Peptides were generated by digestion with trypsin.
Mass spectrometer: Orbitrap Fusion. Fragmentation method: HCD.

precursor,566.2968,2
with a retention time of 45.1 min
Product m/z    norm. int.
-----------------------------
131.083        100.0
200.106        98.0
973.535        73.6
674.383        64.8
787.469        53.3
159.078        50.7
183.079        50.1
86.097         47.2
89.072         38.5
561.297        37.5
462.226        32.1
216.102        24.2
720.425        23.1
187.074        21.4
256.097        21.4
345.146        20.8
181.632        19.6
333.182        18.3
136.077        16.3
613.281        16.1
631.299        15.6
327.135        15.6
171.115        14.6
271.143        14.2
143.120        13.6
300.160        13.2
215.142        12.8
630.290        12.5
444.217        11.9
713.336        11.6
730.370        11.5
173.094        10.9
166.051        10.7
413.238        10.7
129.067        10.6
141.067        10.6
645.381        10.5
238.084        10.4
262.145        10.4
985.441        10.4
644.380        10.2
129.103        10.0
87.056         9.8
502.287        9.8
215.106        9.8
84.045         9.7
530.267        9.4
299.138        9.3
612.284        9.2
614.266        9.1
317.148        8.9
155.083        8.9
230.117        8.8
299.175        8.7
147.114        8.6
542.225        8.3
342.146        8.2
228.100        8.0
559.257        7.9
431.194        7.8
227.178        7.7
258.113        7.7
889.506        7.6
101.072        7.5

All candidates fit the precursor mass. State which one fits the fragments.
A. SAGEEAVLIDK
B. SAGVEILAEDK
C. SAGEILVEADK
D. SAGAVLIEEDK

C, namely SAGEILVEADK.

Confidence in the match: 99%
Marked peaks:
immonium E-H2O: 84.045
immonium L/I: 86.097
internal-AG-CO: 101.072
internal-AG: 129.067
y1-H2O: 129.103
a2: 131.083
b2-H2O: 141.067
y1: 147.114
b2: 159.078
internal-GE: 187.074
b3: 216.102
internal-IL: 227.178
internal-AGE: 258.113
y2: 262.145
internal-GEI: 300.160
a4: 317.148
b4-H2O: 327.135
y3: 333.182
b4: 345.146
y4-H2O: 444.217
y4: 462.226
y5: 561.297
y6: 674.383
y7: 787.469
y9: 973.535